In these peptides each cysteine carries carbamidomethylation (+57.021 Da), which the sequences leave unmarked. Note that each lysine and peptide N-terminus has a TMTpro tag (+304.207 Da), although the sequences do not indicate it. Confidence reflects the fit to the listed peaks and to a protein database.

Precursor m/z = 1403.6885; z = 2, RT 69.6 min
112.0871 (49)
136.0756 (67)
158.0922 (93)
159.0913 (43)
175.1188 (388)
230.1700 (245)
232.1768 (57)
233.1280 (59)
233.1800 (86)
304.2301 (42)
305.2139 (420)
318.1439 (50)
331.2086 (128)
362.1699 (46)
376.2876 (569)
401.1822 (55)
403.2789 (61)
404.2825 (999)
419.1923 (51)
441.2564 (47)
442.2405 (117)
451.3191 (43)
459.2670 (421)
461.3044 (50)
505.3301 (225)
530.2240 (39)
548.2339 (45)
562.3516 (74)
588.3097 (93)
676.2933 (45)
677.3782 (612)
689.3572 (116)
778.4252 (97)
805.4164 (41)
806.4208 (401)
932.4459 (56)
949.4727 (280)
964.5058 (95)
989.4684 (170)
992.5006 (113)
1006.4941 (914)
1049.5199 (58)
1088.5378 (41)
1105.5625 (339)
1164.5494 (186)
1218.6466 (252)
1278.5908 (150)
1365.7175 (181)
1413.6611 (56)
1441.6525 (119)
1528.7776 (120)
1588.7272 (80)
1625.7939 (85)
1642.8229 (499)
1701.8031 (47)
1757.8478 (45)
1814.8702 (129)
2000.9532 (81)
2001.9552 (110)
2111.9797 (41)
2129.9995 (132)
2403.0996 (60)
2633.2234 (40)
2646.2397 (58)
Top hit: VTGDEWGDNYFLVGPYTEQGVR
Confidence in the match: high, 99%
Modified residues: only the fixed ones; Formula: C121[13C]7H185N29[15N]2O40; Calculated monoisotopic mass: 2805.3571 Da; Share of listed intensity explained: 91%; Bonds covered: 19 of 21; Protein: Glycogen [starch] synthase, muscle (GYS1, P13807); Observed mass: 2805.362 Da
Peak identities: 112.0871 imm. R-NH3; 136.0756 imm. Y; 158.0922 y1-NH3; 159.0913 imm. W; 175.1188 y1; 305.2139 cleaved tag; 318.1439 internal-GPY; 331.2086 y3; 362.1699 internal-PYT; 376.2876 a1; 404.2825 b1; 419.1923 internal-GPYT; 441.2564 y4-H2O; 442.2405 y4-NH3; 459.2670 y4; 505.3301 b2; 562.3516 b3; 588.3097 y5; 676.2933 internal-PYTEQG; 677.3782 b4; 689.3572 y6; 778.4252 a5; 806.4208 b5; 932.4459 y8-NH3; 949.4727 y8; 964.5058 a6; 989.4684 y9-NH3; 992.5006 b6; 1006.4941 y9; 1049.5199 b7; 1088.5378 y10-NH3; 1105.5625 y10; 1164.5494 b8; 1218.6466 y11; 1278.5908 b9; 1365.7175 y12; 1413.6611 a10; 1441.6525 b10; 1528.7776 y13; 1588.7272 b11; 1625.7939 y14-NH3; 1642.8229 y14; 1701.8031 b12; 1757.8478 y15; 1814.8702 y16; 2000.9532 y17; 2001.9552 y17 13C; 2111.9797 y18-H2O; 2129.9995 y18; 2403.0996 y21

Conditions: This one is from Homo sapiens. Experimental condition: strain: PC3; fraction: 8. Proteins were digested with trypsin. Fragmentation: HCD; instrument: Q Exactive.